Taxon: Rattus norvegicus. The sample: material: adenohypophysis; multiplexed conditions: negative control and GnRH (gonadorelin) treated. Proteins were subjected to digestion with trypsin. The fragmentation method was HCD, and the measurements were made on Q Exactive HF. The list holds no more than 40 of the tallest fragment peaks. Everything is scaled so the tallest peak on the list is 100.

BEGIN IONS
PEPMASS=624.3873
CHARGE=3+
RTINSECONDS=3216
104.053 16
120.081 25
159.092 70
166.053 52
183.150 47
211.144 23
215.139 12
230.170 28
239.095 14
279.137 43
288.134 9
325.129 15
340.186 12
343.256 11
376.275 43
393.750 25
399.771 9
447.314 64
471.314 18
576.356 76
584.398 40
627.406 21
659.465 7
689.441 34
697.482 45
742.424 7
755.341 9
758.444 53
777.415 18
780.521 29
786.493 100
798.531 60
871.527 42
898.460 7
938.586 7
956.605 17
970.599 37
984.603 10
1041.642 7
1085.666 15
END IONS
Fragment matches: 376.275 y1 +K[TMT6plex], 447.314 y2 +A, 576.356 y3 +E, 689.441 y4 +L, 786.493 y5 +P, 393.750 y5^2, 343.256 b1 +[TMT6plex]-L, 471.314 b2 +Q, 584.398 b3 +L, 697.482 b4 +L, 798.531 b5 +T, 984.603 b6 +W, 1085.666 b7 +T, 780.521 b5-H2O, 183.150 PL-CO internal, 211.144 PL internal, 215.139 LT internal, 288.134 TW internal, 340.186 PLE internal, 159.092 Imm-W, 230.170 cleaved tag
Leading candidate: [TMT6plex]-LQLLTWTPLEAK[TMT6plex], probability 0.99
Mods: a TMT 6/10/11-plex tag on the N-terminus and a TMT 6/10/11-plex tag on K12; Explained intensity: 66%; Backbone bonds with an ion: 11 of 11; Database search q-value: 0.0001; Species: Rattus norvegicus; Measured neutral mass: 1870.140 Da; Order not shown by the fragments: none